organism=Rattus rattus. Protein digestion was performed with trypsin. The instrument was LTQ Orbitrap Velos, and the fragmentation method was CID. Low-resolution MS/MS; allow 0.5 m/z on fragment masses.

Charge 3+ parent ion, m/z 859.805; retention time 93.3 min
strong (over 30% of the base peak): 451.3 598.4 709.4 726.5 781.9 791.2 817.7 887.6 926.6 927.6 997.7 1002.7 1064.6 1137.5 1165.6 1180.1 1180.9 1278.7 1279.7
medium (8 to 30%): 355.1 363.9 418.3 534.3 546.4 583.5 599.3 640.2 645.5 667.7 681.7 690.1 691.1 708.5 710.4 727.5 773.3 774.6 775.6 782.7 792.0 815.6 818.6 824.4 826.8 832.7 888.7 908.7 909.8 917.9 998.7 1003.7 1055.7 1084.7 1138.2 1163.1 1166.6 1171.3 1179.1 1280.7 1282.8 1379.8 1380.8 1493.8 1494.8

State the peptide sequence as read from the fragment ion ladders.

Precursor record: m/z 859.805 | charge 3+ | neutral mass 2576.393 Da.

Take water plus a proton (19.018) as the start and read the y series from the C-terminus:
y1 451.3: +432.3 = K(+304.21)
y2 598.4: +147.1 = a gap consistent with F, or M(+15.99)
y3 726.5: +128.1 = Q
y5 926.6: +200.1 = perhaps A + E, or L/I + S, or T + V (order unknown)
y6 997.7: +71.1 = A
y7 1084.7: +87.0 = S
From the last y ion up to MH+: 1492.7 = residues not identified by this step

b series, N-terminal end first, starting from the mass of a proton (1.007):
b1 418.3: +417.3 = L/I with the terminal +304.21
b2 546.4: +128.1 = Q
b4 774.6: +228.2 = perhaps D + L/I, or E + V, or M + P, or N + N (order unknown)
b5 887.6: +113.0 = L/I
b6 1002.7: +115.1 = D
b7 1165.6: +162.9 = Y
b8 1278.7: +113.1 = L/I
b9 1379.8: +101.1 = T
b10 1493.8: +114.0 = N

Partial sequence: (+304.21)-LQ(228.2 Da)LDYLTNSA(200.1 Da)Q(147.1 Da)K(+304.21). Mass does not tell L from I, so L stands for either.

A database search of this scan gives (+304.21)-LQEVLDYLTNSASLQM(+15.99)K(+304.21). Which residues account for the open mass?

228.2 Da is EV, whose residues add up to 228.111.
200.1 Da is SL, whose residues add up to 200.116.
147.1 Da is M(+15.99), whose residues add up to 147.035.
The peptide's calculated mass is 2576.398 Da.

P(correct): 99%
Marked peaks: 926.6: y5; 791.2: b11^2; 726.5: y3; 1165.6: b7; 1002.7: b6; 598.4: y2; 1278.7: b8; 817.7: b12-H2O^2; 709.4: y3-NH3; 1279.7: b8 iso1; 927.6: y5 iso1; 451.3: y1; 781.9: b11-H2O^2; 887.6: b5; 997.7: y6; 1003.7: b6 iso1; 1379.8: b9; 1166.6: b7 iso1; 640.2: b8^2; 774.6: b4; 727.5: y3 iso1; 1084.7: y7; 583.5: b7^2; 599.3: y2 iso1; 1493.8: b10; 1380.8: b9 iso1; 708.5: y3-H2O; 888.7: b5 iso1; 998.7: y6 iso1; 1494.8: b10 iso1; 546.4: b2; 826.8: b12^2; 710.4: y3-NH3 iso1; 418.3: b1; 363.9: y3^2